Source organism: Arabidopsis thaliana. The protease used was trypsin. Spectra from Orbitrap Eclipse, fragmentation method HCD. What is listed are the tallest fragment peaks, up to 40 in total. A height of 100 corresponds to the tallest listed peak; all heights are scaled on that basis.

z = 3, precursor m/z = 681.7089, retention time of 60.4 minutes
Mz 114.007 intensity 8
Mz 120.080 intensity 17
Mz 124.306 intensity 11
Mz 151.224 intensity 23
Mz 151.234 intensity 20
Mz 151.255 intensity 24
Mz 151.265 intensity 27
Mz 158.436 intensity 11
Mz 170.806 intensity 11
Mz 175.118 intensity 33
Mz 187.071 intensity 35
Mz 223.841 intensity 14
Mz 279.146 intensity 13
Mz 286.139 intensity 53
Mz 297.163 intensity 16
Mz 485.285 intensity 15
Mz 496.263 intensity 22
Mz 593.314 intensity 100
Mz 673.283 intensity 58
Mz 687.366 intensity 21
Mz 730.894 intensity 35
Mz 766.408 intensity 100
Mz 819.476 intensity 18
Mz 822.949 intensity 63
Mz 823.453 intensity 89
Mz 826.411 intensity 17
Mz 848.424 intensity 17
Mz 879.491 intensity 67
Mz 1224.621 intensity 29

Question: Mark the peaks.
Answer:
175.118: y1+
496.263: y4+
593.314: y5+
297.163: y5++
819.476: y7+
687.366: y11++
730.894: y12++
766.408: y13++
879.491: y15++
187.071: b2+
286.139: b3+
1224.621: b11+
822.949: b15++
823.453: b15++ 13C

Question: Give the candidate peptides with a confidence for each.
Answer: GEVLLASRPWDILPPSHR
P(correct): 99%
Runners-up: n/a

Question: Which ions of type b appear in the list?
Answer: b2, b3, b11 and b15.

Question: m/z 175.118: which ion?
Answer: For m/z 175.118, the assignment is y1+: the last residue (R), charge 1+.

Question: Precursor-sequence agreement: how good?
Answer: Computed m/z 681.7093, giving -0.6 ppm error.

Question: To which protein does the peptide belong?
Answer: Methionine--tRNA ligase, cytoplasmic (At4g13780, Q9SVN5), residues 543 to 560; it is shared, with other genes numbering 3.